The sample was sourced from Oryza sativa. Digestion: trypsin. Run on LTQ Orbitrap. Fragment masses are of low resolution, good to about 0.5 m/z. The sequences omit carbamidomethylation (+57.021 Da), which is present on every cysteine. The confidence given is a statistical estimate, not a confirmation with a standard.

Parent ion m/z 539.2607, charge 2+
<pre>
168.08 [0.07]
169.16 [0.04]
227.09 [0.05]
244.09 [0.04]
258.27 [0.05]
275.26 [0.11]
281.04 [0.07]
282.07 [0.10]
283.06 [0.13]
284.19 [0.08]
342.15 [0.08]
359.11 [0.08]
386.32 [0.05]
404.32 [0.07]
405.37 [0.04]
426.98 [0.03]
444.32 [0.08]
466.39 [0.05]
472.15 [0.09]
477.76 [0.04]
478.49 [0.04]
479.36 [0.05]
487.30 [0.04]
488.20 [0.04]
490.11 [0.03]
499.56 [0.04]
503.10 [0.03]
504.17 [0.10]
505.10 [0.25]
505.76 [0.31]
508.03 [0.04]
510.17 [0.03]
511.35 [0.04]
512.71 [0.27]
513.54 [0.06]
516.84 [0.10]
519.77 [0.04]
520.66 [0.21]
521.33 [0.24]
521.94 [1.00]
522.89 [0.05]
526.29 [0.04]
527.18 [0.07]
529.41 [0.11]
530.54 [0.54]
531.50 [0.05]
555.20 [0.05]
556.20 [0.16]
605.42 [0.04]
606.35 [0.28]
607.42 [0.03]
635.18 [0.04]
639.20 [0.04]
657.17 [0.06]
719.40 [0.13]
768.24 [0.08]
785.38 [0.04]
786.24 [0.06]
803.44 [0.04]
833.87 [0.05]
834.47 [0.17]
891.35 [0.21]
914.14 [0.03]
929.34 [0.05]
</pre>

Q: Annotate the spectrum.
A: 244.09 b2; 275.26 y2; 359.11 b3; 404.32 y3; 472.15 b4; 487.30 y4-18; 488.20 y4-17; 505.10 y4; 530.54 precursor-18^2; 555.20 b5-18; 606.35 y5; 607.42 y5 iso1; 719.40 y6; 785.38 b7-18; 803.44 b7; 834.47 y7; 891.35 y8

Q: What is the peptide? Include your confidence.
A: WGDLTTEQK [high]